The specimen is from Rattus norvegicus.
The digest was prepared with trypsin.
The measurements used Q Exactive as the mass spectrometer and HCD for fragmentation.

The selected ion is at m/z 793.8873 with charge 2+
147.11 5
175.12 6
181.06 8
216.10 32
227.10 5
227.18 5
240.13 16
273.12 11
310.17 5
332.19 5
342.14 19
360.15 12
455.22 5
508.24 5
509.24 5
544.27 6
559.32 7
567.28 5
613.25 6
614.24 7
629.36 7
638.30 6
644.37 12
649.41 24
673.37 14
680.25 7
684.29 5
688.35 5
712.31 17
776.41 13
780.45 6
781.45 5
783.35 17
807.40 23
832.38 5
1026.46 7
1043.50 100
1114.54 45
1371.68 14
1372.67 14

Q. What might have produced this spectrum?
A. SQGSIAPEEEQVANK - 0.99

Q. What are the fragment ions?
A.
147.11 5 y(1)
175.12 6 none
181.06 8 none
216.10 32 b(2)
227.10 5 int PE
227.18 5 none
240.13 16 none
273.12 11 b(3)
310.17 5 none
332.19 5 y(3)
342.14 19 b(4)-18
360.15 12 b(4)
455.22 5 b(5)-18
508.24 5 none
509.24 5 none
544.27 6 b(6)
559.32 7 y(5)
567.28 5 none
613.25 6 int PEEEQ
614.24 7 none
629.36 7 none
638.30 6 none
644.37 12 none
649.41 24 none
673.37 14 none
680.25 7 none
684.29 5 none
688.35 5 y(6)
712.31 17 int PEEEQV
776.41 13 none
780.45 6 none
781.45 5 none
783.35 17 none
807.40 23 none
832.38 5 none
1026.46 7 y(9)-17
1043.50 100 y(9)
1114.54 45 y(10)
1371.68 14 y(13)
1372.67 14 none

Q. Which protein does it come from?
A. SWI/SNF-related matrix-associated actin-dependent regulator of chromatin subfamily E member 1 (Smarce1, Q56A18), residues 279 to 293.

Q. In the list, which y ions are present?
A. y1, y3, y5, y6, y9, y10 and y13.

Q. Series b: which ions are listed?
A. b2, b3, b4 and b6.

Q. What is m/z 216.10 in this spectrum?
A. The peak at m/z 216.10 is b(2): the first 2 residues (SQ), charge 1+.